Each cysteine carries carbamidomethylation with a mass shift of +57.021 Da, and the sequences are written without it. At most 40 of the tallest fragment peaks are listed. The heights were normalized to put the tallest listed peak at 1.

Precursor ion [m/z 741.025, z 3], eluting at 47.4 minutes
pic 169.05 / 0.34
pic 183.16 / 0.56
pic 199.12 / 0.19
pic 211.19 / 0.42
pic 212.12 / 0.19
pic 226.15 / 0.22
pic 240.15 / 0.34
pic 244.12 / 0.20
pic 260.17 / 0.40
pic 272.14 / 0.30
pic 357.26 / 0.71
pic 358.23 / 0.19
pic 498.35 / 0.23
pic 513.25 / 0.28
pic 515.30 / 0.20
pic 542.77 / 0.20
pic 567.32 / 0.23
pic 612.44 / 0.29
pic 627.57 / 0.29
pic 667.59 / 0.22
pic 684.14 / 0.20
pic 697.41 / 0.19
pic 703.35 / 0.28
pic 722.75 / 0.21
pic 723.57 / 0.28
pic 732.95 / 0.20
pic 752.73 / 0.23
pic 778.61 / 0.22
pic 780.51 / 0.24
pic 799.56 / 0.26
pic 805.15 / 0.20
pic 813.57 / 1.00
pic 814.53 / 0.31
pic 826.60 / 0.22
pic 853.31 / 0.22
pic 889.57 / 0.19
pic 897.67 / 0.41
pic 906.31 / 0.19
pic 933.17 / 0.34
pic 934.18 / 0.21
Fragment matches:
244.12  b_4 2+
260.17  y_2
357.26  y_3
358.23  y_3 M+1
542.77  b_14 3+
627.57  y_12-H2O 2+
667.59  y_7
684.14  y_18 3+
813.57  b_7 or b_14 2+
897.67  b_16 2+
933.17  b_17 2+
Sequence: DGKWLNVHYHCSGAPAAPLQ
Chance of being right: 90%
Chemical formula: C99H145N29O28S | Theoretical neutral mass: 2220.0535 Da | Explained intensity: 36% | Protein: Calcium/calmodulin-dependent protein kinase type II subunit gamma (Camk2g, Q923T9) | Protein positions: 510-529 | Precursor neutral mass: 2220.053 Da | Order taken from the database: D1-G2, K3-W4, L5-G13, P15-A16, L19-Q20

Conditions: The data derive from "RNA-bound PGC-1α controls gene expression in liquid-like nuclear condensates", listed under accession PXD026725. Origin (species): Mus musculus. The digestion used trypsin. Low-resolution MS/MS; allow 0.5 m/z on fragment masses.